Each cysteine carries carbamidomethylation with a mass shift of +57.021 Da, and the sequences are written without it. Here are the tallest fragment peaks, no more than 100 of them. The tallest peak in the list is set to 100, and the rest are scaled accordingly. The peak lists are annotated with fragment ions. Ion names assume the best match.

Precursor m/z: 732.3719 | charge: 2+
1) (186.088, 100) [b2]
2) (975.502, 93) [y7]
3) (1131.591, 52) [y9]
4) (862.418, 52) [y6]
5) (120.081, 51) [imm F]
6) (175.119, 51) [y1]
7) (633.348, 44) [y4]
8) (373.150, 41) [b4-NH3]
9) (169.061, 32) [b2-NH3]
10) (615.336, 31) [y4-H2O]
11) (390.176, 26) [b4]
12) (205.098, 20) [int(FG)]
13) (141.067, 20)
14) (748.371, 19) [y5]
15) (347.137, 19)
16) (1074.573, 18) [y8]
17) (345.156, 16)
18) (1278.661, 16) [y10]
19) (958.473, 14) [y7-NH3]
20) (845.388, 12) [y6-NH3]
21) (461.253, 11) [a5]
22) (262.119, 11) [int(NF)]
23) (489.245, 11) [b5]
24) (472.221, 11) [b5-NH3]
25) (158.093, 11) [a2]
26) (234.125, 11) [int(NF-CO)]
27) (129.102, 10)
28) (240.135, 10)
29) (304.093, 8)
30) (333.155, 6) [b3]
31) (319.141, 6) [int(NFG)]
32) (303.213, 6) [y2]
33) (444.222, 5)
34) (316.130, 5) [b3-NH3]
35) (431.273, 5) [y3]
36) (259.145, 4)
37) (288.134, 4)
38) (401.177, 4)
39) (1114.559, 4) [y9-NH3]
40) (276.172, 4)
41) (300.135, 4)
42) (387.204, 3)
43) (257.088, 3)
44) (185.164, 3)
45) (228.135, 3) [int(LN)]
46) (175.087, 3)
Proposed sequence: ANFGVLNDW[Oxidation]QKR
ID confidence: high
Modifications: oxidation on W9; Matched intensity: 86%; Backbone bonds with an ion: 10 of 11; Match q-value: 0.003; Protein match: Scleritin (I1VRM5)

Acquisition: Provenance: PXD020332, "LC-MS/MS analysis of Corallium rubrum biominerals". The sample was obtained from Corallium rubrum. Sample details: material: sclerites; extract: insoluble organic matrix (acetic acid insoluble); setting: aquarium-cultured colonies, 18 °C seawater. Proteins were subjected to digestion with trypsin. The instrument in this experiment was Q Exactive HF.